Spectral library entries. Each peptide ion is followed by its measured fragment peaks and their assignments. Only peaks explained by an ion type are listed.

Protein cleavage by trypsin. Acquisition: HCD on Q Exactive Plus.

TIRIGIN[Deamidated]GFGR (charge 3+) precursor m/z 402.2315
86.097	100	imm L/I
112.087	4	imm R-NH3
120.080	38	imm F
143.117	7	internal IG-CO
145.061	1	internal N[Deamidated]G-CO
158.091	3	y1-NH3
171.112	4	internal IG
173.056	1	internal N[Deamidated]G
175.118	9	y1
177.102	3	internal GF-CO
187.143	15	a2
197.128	5	b2-H2O
201.123	6	internal IN[Deamidated]-CO
205.096	1	internal GF
215.116	4	y2-NH3
215.139	3	b2
229.118	2	internal IN[Deamidated]
232.139	9	y2
271.176	2	b5++
371.239	4	b3
379.205	4	y3
436.228	18	y4
487.267	2	y9-NH3++
495.775	8	y9++
513.349	2	a5
541.344	14	b5
551.255	12	y5
Est. probability: 99%

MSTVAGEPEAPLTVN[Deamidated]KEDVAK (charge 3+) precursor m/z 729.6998
191.084	13	a2
201.067	8	b2-H2O
201.122	25	y2-NH3
218.149	17	y2
219.078	10	b2
228.133	14	internal VAG
258.107	12	internal AGE
270.143	16	internal STV-H2O
282.180	7	internal APL
288.153	8	internal STV
298.138	60	internal PEA
302.115	64	b3-H2O
316.149	12	internal TVN[Deamidated]
317.216	12	y3
320.125	14	b3
357.174	8	internal VAGE
359.191	10	internal STVA
401.185	13	b4-H2O
607.833	32	y11++
643.349	24	y12++
689.387	15	y6
707.866	8	y13++
747.389	7	y14-H2O++
756.398	92	y14++
804.409	22	y7
812.417	8	y15-NH3++
849.425	13	y16++
884.943	20	y17++
903.481	14	y8
1004.516	25	y9
1117.611	11	y10
1214.657	100	y11
1285.697	15	y12
1511.784	19	y14
Est. probability: 99%

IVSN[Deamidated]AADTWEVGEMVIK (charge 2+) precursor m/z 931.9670
129.102	57	y1-H2O
130.086	21	y1-NH3
143.080	8	internal AA
147.112	44	y1
159.075	24	internal N[Deamidated]A-CO
159.090	14	imm W
169.096	14	internal VS-H2O
185.164	100	a2
187.071	19	internal N[Deamidated]A
187.107	15	internal VS
201.122	16	internal EV-CO
203.065	12	internal SN[Deamidated]
213.159	56	b2
217.080	7	internal DT
229.116	11	internal EV
256.092	16	internal SN[Deamidated]A-H2O
258.107	19	internal N[Deamidated]AA
260.195	23	y2
274.101	24	internal SN[Deamidated]A
288.119	7	internal ADT
300.191	13	b3
318.110	7	internal GEM
345.139	13	internal SN[Deamidated]AA
359.264	8	y3
417.176	12	internal TWE
486.254	6	b5
490.304	20	y4
516.246	6	internal TWEV
619.343	8	y5
676.366	53	y6
775.438	36	y7
904.475	37	y8
1090.554	49	y9
1191.605	28	y10
1306.629	53	y11
1359.651	7	y12-H2O
1377.665	43	y12
1448.698	14	y13
1563.721	11	y14
1650.762	21	y15
Est. probability: 99%

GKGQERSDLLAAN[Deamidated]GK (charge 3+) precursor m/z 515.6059
112.087	3	imm R-NH3
115.087	3	internal AA-CO
129.102	100	y1-H2O
130.086	13	y1-NH3
143.081	2	internal AA
147.113	22	y1
157.133	3	internal LA-CO
159.077	3	internal AN[Deamidated]-CO
169.097	7	b2-NH3
185.128	2	internal LA
186.124	19	b2
187.071	1	internal AN[Deamidated]
187.108	2	y2-NH3
204.134	38	y2
226.118	2	b3-NH3
258.108	1	internal QE
301.151	4	y3-H2O
302.135	2	y3-NH3
319.161	18	y3
372.190	2	b7++
390.198	8	y4
429.706	6	b8++
443.226	2	internal KGQE
461.237	9	y5
472.253	4	internal RSDL
486.251	3	b9++
496.601	2	y14+++
509.936	1	prec-NH3+++
542.790	3	b10++
543.291	3	b10++ isotope
574.323	3	y6
578.309	3	b11++
579.299	2	y11-NH3++
642.840	2	y12-H2O++
643.342	2	y12-H2O++ isotope
671.344	9	b13++
680.346	26	y13++
687.406	2	y7
858.411	4	b8
871.448	2	y9-H2O
971.495	8	b9
1084.585	2	b10
Est. probability: 99%

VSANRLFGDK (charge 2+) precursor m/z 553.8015
84.081	52	imm K-NH3
86.097	100	imm L/I
87.055	4	imm N
88.040	5	imm D
101.107	4	imm K
112.087	4	imm R-NH3
120.080	29	imm F
129.102	66	y1-H2O
130.086	32	y1-NH3
131.081	4	internal SA-CO
141.065	3	internal SA-H2O
147.112	47	y1
159.076	5	internal SA
159.112	16	a2
169.096	7	b2-H2O
187.107	15	b2
233.164	4	internal LF-CO
240.133	6	b3-H2O
244.128	4	y2-H2O
258.142	3	b3
261.157	3	internal LF
262.139	9	y2
319.160	13	y3
460.750	8	y8++
466.226	7	y4
495.259	3	y9-H2O++
504.265	37	y9++
528.286	7	b5
544.796	7	prec-H2O++
579.311	4	y5
641.372	5	b6
760.445	6	a7
788.439	8	b7
849.455	7	y7
920.488	16	y8
960.484	17	b9
989.513	4	y9-H2O
1007.519	18	y9
Est. probability: 99%

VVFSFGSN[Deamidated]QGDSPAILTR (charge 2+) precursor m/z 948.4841
157.132	5	internal AI-CO
169.096	7	internal PA
171.148	23	a2
175.118	12	y1
185.127	6	internal AI
197.127	6	internal LT-H2O
199.143	36	b2
207.111	7	internal FS-CO
215.138	11	internal LT
216.097	6	internal N[Deamidated]Q-CO
235.105	15	internal FS
244.091	8	internal N[Deamidated]Q
276.166	11	y2
292.127	6	internal SFG
316.163	12	internal VFS-H2O
334.176	5	internal VFS
346.211	9	b3
389.248	25	y3
415.233	15	b4-H2O
433.242	9	b4
502.334	7	y4
670.422	36	y6
723.356	5	y14-H2O++
757.452	100	y7
840.396	5	y16-H2O++
872.479	19	y8
929.499	67	y9
1057.561	33	y10
1154.571	5	y11-H2O
1155.578	6	y11-H2O isotope
1172.588	31	y11
1241.616	5	y12-H2O
1259.619	21	y12
1298.621	5	y13-H2O
1299.633	5	y13-H2O isotope
1316.635	50	y13
1463.708	13	y14
1550.732	10	y15
Est. probability: 90%